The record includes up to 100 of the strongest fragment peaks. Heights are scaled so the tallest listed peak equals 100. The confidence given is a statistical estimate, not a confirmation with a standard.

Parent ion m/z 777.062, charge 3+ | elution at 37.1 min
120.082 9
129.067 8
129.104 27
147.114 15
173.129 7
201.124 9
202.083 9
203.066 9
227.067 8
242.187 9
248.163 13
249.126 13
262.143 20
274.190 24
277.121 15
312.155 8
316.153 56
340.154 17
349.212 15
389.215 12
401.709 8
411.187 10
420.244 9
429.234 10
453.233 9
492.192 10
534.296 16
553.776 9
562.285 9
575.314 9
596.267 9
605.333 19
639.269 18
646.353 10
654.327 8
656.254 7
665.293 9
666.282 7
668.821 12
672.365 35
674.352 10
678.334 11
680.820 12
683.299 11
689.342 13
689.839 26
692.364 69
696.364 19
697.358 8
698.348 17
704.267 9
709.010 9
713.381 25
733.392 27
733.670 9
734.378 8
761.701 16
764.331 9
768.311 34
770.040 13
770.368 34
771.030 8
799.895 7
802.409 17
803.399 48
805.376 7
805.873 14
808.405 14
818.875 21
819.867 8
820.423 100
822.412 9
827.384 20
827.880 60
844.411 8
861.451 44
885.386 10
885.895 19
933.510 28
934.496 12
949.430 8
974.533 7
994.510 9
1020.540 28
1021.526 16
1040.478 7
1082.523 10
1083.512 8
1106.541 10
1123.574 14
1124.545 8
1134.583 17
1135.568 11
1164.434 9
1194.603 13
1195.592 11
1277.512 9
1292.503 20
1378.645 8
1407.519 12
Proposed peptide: [+42.0106]-SDILKDPPSEANSIQSANATTK
Estimated confidence: 0.70
Alternatives: SDILK[+42.0106]DPPSEANSIQSANATTK (confidence 0.30)
Source protein: RING1 and YY1-binding protein (RYBP, Q8N488); Species: Homo sapiens; Measured neutral mass: 2328.164 Da
Peak labels under the best match: 129.104 [y1-H2O] | 147.114 [y1] | 227.067 [b2-H2O] | 248.163 [y2] | 340.154 [b3-H2O] | 349.212 [y3] | 401.709 [y8-H2O^2+] | 420.244 [y4] | 453.233 [b4-H2O] | 534.296 [y5] | 553.776 [b10-H2O^2+] | 605.333 [y6] | 674.352 [y7-H2O] | 689.839 [b13-H2O^2+] | 692.364 [y7] | 696.364 [b6-H2O] | 799.895 [y16-NH3^2+] | 802.409 [y8-H2O] | 803.399 [y8-NH3] | 808.405 [y16^2+] | 820.423 [y8] | 933.510 [y9] | 1020.540 [y10] | 1083.512 [b21-NH3^2+] | 1106.541 [b10-H2O] | 1124.545 [b10] | 1134.583 [y11] | 1195.592 [b11] | 1378.645 [b13-H2O]

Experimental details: The sample is from Homo sapiens. Cleavage enzyme: trypsin. Fragmented using HCD.